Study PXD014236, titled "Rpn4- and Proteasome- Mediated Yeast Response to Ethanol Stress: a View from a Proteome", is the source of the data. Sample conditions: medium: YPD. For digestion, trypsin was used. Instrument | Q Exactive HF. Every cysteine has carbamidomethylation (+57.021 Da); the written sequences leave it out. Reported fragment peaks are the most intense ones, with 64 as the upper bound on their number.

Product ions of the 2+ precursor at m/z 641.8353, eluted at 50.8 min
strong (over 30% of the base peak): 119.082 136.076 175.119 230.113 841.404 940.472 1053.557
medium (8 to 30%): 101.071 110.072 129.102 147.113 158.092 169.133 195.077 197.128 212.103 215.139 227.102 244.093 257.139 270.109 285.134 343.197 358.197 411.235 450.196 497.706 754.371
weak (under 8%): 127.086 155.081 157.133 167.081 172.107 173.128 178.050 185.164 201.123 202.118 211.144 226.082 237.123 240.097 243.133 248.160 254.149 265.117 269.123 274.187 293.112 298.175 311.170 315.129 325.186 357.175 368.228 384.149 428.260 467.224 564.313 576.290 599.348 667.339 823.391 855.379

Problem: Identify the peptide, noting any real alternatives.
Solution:
1. TQLVSSSLYER, confident

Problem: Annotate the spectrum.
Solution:
* 101.071 = imm. Q
* 136.076 = imm. Y
* 158.092 = y(1)-NH3+
* 173.128 = SL-CO internal
* 175.119 = y(1)+
* 201.123 = SL internal
* 202.118 = a(2)+
* 212.103 = b(2)-H2O+
* 230.113 = b(2)+
* 265.117 = YE-CO internal
* 293.112 = YE internal
* 325.186 = b(3)-H2O+
* 343.197 = b(3)+
* 450.196 = y(3)-NH3+
* 467.224 = y(3)+
* 667.339 = y(5)+
* 754.371 = y(6)+
* 823.391 = y(7)-H2O+
* 841.404 = y(7)+
* 940.472 = y(8)+
* 1053.557 = y(9)+

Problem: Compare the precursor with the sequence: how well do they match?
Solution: Expected m/z 641.8355; deviation -0.3 ppm.

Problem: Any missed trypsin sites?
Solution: None present.

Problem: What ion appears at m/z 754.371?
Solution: The peak at m/z 754.371 comes from y(6)+, that is, the last 6 residues (SSLYER), charge 1+.